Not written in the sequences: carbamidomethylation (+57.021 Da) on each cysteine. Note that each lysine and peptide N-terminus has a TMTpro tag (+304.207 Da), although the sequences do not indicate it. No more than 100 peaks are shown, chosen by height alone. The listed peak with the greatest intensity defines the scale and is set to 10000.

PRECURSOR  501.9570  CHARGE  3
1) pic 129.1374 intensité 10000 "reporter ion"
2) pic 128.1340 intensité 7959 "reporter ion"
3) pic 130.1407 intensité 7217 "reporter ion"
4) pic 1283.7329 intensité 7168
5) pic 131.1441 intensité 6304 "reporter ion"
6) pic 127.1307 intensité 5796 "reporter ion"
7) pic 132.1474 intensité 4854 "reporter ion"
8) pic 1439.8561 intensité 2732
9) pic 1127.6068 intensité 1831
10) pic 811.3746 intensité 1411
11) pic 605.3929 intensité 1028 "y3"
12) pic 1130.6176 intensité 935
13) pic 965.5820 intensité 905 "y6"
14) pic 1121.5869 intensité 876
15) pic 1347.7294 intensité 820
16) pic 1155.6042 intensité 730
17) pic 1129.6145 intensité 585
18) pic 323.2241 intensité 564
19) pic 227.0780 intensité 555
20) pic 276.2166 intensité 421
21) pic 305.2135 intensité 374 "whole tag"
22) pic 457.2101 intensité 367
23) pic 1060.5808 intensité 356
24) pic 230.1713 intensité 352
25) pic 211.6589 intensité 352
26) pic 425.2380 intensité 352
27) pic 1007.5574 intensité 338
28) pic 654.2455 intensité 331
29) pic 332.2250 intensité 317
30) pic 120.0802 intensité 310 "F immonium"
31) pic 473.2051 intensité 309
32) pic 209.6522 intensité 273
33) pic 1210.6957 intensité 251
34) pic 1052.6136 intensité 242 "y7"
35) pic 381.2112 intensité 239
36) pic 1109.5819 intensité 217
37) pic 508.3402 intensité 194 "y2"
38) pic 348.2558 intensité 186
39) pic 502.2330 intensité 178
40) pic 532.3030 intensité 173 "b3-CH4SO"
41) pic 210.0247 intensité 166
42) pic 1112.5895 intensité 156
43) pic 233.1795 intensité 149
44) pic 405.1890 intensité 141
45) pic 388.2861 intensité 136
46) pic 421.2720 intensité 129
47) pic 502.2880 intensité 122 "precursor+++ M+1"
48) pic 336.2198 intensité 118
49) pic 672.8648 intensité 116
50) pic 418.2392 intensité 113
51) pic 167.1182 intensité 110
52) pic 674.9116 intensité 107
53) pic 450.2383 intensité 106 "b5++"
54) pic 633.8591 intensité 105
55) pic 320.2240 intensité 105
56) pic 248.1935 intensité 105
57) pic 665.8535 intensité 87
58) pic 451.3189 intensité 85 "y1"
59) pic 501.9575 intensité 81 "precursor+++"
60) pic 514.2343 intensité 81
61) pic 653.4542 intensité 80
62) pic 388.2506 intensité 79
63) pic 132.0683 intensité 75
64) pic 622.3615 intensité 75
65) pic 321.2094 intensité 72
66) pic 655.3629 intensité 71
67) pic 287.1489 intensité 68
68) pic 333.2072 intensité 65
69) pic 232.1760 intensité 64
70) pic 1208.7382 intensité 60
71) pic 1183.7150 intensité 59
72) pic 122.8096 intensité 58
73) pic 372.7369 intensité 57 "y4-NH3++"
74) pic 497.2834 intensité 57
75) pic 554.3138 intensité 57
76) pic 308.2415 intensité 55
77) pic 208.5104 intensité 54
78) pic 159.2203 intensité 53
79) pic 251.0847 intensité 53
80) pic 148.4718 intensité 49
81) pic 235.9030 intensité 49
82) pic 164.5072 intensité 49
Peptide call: M[Oxidation]SGFRPGK
Conf.: 0.90
Molecular formula: C54[13C]14H112N14[15N]4O17S | Calculated monoisotopic mass: 1502.8525 Da | Precursor error: -2.2 ppm | Share of listed intensity explained: 64% | Cleavages seen: 5 of 7 | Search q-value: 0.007 | Residues whose order the peaks leave open: G3-R5

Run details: Proteolysis: trypsin. Instrument: Orbitrap Exploris 480. Fragment peaks have been charge-reduced to 1+ wherever their charge could be determined.